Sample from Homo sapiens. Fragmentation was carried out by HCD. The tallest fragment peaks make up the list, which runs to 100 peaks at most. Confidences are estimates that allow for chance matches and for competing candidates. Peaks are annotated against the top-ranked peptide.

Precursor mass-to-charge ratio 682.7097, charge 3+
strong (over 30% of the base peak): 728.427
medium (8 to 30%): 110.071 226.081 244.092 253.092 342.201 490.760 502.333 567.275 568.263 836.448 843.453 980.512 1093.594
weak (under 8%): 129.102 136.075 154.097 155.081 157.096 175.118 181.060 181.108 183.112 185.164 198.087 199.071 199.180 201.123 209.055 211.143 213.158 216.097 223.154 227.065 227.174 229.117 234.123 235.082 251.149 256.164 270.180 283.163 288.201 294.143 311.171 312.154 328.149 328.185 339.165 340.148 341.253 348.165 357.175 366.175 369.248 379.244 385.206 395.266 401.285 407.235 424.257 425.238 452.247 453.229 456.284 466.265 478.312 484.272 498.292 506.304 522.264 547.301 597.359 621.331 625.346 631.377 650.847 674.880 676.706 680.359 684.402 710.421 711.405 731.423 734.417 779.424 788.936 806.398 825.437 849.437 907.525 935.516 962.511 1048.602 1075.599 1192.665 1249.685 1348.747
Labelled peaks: y1 at 175.118, y2 at 288.201, y3 at 401.285, y4 at 502.333, y5 at 631.377, y6 at 728.427, y7 at 843.453, y8 at 980.512, y8++ at 490.760, y9 at 1093.594, y9++ at 547.301, y10 at 1192.665, y11 at 1249.685, y11++ at 625.346, y12 at 1348.747, y12++ at 674.880, y13++ at 731.423, y14++ at 788.936, b2 at 244.092, b3 at 357.175, y6-H2O at 710.421, y6-NH3 at 711.405, y7-H2O at 825.437, b2-H2O at 226.081, b2-NH3 at 227.065, b3-H2O at 339.165, b3-NH3 at 340.148, b4-H2O at 452.247, b4-NH3 at 453.229, b5-H2O at 567.275, b5-NH3 at 568.263, b6-H2O at 680.359, b7-H2O at 779.424, b8-H2O at 836.448, b9-H2O at 935.516, b10-H2O at 1048.602, b12-H2O++ at 650.847, a2 at 216.097, precursor-H2O+++ at 676.706, internal VG-CO at 129.102, internal VG at 157.096, internal LV-CO at 185.164, internal IL-CO at 199.180, internal DI-CO at 201.123, internal LV at 213.158, internal LH-CO at 223.154, internal IL at 227.174, internal DI at 229.117, internal LH at 251.149, internal HD at 253.092, internal VGV at 256.164, internal LVG at 270.180, internal PET at 328.149, internal DLV at 328.185, internal DIL at 342.201, internal LHD at 366.175, internal LVGV at 369.248, internal DLVG at 385.206, Imm-H at 110.071
Peptide call: QDILDLVGVLHDPETLLR
Probability correct: 99%
Theoretical neutral mass: 2045.1157 Da
Precursor mass error: -4.1 ppm
Explained intensity: 83%
Cleavages seen: 16 of 17
Source protein: Porphobilinogen deaminase (HMBS, P08397)
Position in protein: 229-246
Order not fixed by the main ion series: Q1-D2